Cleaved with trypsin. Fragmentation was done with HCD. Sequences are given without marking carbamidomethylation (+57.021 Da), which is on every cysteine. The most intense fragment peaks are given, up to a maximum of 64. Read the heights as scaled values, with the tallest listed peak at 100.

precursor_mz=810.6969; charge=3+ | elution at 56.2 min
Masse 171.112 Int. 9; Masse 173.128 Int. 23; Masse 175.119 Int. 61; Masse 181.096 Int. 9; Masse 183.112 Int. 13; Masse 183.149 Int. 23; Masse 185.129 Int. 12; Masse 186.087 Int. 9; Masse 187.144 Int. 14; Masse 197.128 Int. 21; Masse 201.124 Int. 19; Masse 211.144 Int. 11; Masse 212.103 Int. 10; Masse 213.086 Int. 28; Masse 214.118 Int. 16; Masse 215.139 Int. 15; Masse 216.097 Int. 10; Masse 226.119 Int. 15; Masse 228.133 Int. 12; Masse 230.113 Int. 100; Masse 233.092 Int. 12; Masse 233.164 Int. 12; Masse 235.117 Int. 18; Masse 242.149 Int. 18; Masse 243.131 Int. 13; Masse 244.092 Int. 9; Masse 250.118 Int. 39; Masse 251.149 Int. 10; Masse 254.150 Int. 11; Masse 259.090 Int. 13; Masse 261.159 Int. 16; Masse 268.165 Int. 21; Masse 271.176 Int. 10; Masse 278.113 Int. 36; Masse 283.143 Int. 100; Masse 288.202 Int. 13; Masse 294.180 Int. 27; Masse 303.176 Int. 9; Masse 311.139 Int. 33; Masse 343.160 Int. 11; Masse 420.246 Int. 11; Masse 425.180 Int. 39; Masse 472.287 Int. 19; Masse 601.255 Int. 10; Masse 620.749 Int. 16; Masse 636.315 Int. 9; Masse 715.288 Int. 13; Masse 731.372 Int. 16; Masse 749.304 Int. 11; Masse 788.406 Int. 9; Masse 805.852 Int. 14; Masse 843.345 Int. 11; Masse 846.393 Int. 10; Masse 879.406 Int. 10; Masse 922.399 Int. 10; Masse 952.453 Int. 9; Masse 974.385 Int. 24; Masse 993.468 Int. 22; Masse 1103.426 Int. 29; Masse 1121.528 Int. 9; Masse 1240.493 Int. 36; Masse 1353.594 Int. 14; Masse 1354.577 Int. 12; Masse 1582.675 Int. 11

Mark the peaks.
a2 283.143, y1 175.119, b3 425.180, y9 1240.493, b2 311.139, y8 1103.426, y7 974.385, y9(2+) 620.749, y10 1353.594, y5 715.288, y6 843.345, y12 1582.675, y4 601.255

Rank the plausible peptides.
FYNYFLTQLHEMQNHCER
Conf.: near certain
Could also be: nothing close

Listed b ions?
b2 and b3.